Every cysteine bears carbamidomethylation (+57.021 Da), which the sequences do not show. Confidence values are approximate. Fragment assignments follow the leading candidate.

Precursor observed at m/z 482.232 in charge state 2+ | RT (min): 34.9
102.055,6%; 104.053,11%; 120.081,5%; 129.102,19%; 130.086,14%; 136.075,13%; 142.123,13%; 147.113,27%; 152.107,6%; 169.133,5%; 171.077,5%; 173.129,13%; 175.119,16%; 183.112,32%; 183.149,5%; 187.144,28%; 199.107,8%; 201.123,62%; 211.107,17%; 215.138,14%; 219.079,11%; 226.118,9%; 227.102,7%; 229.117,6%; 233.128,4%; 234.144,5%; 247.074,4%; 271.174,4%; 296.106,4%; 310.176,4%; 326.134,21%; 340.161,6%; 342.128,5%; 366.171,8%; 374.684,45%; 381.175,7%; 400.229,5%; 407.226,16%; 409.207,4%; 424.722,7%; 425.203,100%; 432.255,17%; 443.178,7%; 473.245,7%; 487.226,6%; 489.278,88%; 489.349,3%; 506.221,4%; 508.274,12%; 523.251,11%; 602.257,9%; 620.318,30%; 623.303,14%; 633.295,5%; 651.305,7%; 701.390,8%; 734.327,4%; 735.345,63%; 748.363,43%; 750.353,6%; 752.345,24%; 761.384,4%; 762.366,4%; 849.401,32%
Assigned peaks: [(102.055, "a1"), (104.053, "imm M"), (175.119, "y1"), (201.123, "a2"), (211.107, "b2-H2O"), (229.117, "b2"), (271.174, "y2-NH3"), (326.134, "b3-H2O"), (432.255, "y4"), (489.278, "y5"), (620.318, "y6"), (735.345, "y7")]
What it could be: {"EVDMGGSIR": "99%"}
Formula: C38H66N12O15S
Calculated mass: 962.4491 Da
Matched intensity: 34%
Backbone bonds with an ion: 5 of 8
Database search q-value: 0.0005
From protein: Uncharacterized protein (AXG93_1154s1320, A0A176WRB7)
Species: Marchantia polymorpha
Neutral mass: 962.449 Da
Probable co-eluting peptide: LPEDTPYK, charge 2, m/z 481.74; its peaks: y1 147.113, y2 310.176, y3 407.226, y4 508.274, y5 623.303, y6 752.345, y7 849.401

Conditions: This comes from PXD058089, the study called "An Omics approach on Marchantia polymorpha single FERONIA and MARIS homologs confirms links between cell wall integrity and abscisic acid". organism=Marchantia polymorpha. Protein cleavage by trypsin. These are HCD spectra acquired on Q Exactive Plus.